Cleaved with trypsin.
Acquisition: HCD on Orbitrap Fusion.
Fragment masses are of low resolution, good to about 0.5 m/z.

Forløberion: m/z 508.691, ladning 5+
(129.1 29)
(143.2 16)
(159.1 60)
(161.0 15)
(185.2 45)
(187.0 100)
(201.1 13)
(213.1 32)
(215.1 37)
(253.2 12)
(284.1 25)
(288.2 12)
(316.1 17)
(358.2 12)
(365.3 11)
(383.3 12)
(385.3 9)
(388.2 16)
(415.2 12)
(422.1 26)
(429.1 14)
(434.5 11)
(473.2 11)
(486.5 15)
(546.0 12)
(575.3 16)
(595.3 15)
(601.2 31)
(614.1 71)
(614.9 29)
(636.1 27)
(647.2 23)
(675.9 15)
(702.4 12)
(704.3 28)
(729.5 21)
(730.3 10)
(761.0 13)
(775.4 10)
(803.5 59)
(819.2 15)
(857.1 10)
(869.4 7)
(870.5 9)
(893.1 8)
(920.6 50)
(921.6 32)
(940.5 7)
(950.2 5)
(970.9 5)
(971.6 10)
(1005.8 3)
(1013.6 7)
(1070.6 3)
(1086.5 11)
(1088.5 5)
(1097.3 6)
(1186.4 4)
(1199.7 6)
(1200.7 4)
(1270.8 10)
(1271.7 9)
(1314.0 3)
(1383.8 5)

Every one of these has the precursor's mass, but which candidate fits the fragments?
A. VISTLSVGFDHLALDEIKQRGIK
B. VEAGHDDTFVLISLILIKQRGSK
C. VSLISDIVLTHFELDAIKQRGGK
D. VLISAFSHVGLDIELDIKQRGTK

Pick A, VISTLSVGFDHLALDEIKQRGIK.

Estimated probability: 0.99
Fragment assignments: 129.1 y1-H2O, 159.1 y3++, 185.2 a2, 213.1 b2, 365.3 y6++, 383.3 b4-H2O, 473.2 y4, 486.5 y8++, 546.0 y14+++, 595.3 y15+++, 601.2 y5 or b6, 614.1 y16+++, 636.1 y11++, 647.2 y17+++ or b18+++, 729.5 y6, 761.0 y13++, 920.6 y16++, 971.6 y8, 1013.6 y18++, 1070.6 y19++, 1086.5 y9, 1199.7 y10, 1200.7 y10 isotope, 1270.8 y11, 1271.7 y11 isotope, 1383.8 y12